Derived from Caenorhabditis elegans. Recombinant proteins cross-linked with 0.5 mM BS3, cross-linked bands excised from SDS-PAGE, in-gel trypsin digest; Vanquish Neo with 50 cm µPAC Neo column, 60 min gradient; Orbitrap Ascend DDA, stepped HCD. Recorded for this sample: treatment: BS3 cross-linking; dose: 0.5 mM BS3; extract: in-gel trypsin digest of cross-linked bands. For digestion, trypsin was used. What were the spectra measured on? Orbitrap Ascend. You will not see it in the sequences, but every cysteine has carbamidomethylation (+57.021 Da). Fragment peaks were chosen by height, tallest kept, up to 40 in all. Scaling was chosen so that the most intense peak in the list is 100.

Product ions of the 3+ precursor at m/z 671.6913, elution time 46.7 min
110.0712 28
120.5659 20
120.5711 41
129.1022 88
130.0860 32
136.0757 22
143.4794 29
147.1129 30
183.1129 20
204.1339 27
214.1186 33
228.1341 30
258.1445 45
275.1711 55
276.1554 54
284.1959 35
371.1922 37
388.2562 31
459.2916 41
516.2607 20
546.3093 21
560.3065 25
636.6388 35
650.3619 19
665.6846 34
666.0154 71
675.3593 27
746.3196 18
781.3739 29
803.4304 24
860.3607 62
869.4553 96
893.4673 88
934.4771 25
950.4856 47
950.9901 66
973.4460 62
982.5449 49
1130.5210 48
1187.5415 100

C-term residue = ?
K, that is, lysine.

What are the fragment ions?
y1 +K 147.1129; y2 +E 276.1554; y6 781.3739; y8²⁺ +HI 516.2607; y14²⁺ 893.4673; y15²⁺ +N 950.4856; b2 +LN 228.1341; b5 +YQR 675.3593; b7 +PP 869.4553; b8 +L 982.5449; b9²⁺ +H 560.3065; y1-H2O 129.1022; y1-NH3 130.0860; y2-H2O 258.1445; b13-NH3²⁺ 803.4304; p-H2O³⁺ 665.6846; p-NH3³⁺ 666.0154; H immonium 110.0712; Y immonium 136.0757; y15²⁺ M+1 950.9901

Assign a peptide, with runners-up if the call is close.
LNYQRPPLHIDKFDEK
How sure: high, 99%

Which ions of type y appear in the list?
y1, y2, y6, y8, y14 and y15.

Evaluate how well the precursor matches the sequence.
Error in ppm: +2.0 (calculated m/z 671.6899).

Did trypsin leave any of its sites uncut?
1, namely after K12.

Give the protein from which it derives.
Mitotic chromosome and X-chromosome-associated protein mix-1 (mix-1, Q09591), residues 509 to 524.